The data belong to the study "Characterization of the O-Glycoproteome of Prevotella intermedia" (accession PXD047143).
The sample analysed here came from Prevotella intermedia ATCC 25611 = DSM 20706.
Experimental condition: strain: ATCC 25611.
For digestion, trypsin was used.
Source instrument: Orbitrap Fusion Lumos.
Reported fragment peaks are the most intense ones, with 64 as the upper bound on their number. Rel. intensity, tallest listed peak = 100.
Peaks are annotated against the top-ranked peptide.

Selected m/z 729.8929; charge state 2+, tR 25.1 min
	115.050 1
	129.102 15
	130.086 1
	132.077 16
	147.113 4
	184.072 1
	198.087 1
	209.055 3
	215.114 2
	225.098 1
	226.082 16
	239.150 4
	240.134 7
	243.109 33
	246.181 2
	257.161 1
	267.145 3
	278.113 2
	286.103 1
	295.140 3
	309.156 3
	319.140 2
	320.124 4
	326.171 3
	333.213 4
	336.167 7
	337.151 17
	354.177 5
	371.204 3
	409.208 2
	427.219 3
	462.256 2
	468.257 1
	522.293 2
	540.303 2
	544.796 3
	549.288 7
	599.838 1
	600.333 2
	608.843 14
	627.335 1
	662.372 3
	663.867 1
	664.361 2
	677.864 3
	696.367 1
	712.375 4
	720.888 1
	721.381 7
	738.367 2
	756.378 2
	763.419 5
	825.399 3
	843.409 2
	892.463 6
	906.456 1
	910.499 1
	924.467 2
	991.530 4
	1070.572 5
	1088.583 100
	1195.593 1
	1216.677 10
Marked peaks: 1088.58 [y(10)] | 243.11 [b(2)] | 226.08 [b(2)-NH3] | 129.10 [y(1)-H2O] | 608.84 [y(11)(2+)] | 1216.68 [y(11)] | 549.29 [y(5)] | 721.38 [precursor-NH3(2+)] | 892.46 [y(8)] | 1070.57 [y(10)-H2O] | 354.18 [b(3)-NH3] | 763.42 [y(7)] | 991.53 [y(9)] | 333.21 [y(3)] | 147.11 [y(1)] | 326.17 [internal-PVE] | 371.20 [b(3)] | 427.22 [internal-PVET] | 662.37 [y(6)] | 544.80 [y(10)(2+)] | 215.11 [a(2)] | 664.36 [y(12)-NH3(2+)] | 540.30 [internal-PVETI] | 600.33 [y(11)-NH3(2+)] | 462.26 [y(4)] | 246.18 [y(2)] | 599.84 [y(11)-H2O(2+)] | 627.34 [internal-PVETIS] | 225.10 [b(2)-H2O] | 130.09 [y(1)-NH3] | 696.37 [b(6)] | 663.87 [y(12)-H2O(2+)] | 257.16 [internal-QK] | 910.50 [b(8)] | 720.89 [precursor-H2O(2+)] | 1195.59 [b(11)-H2O] | 468.26 [b(4)]
Peptide call: NQKPVETISESVK - 99%
Mods: none
Bond coverage: 11 of 12
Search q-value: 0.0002
Measured neutral mass: 1457.771 Da
Termini: one end was not made by the enzyme